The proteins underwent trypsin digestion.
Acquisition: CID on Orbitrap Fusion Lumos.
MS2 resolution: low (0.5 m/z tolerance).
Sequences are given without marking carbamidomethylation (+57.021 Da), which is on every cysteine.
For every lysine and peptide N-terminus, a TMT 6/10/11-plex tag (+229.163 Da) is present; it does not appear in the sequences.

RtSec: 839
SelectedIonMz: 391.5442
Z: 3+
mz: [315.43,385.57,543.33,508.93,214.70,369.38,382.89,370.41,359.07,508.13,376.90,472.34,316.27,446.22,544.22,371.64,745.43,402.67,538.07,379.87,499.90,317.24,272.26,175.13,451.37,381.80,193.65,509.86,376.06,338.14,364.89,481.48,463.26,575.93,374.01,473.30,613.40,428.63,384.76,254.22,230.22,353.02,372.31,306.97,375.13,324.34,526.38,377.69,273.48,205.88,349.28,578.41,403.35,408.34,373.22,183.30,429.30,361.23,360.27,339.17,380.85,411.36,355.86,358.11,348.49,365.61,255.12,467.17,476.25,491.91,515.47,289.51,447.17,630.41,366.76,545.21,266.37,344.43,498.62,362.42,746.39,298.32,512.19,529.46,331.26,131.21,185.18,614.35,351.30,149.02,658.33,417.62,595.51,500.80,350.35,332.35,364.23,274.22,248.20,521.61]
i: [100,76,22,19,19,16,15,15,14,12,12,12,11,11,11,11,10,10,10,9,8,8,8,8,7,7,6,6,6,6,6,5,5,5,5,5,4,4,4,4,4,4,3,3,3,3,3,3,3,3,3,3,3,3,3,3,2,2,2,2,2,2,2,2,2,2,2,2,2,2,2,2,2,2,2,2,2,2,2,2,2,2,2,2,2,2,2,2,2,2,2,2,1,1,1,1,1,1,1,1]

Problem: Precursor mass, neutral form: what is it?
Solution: The expression (m/z − 1.00728) × 3 evaluates to 1171.611 Da.

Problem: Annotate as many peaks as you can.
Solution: y1 +R (175.13) | y3++ +RP (214.70) | b5 (745.43) | b7++ +RP (499.90) | y5++ or b4++ (315.43) | y4 or b3 (543.33) | precursor-H2O+++ (385.57) | b5 isotope (746.39)

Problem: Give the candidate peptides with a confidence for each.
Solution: SPESDRPR
Estimated probability: 0.99

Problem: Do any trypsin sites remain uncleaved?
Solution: Zero.

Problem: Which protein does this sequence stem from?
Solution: RNA-binding protein 15 (RBM15, Q96T37), residues 656 to 663.

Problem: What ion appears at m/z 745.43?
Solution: That's b5 at m/z 745.43, in other words the first 5 residues (SPESD), charge 1+.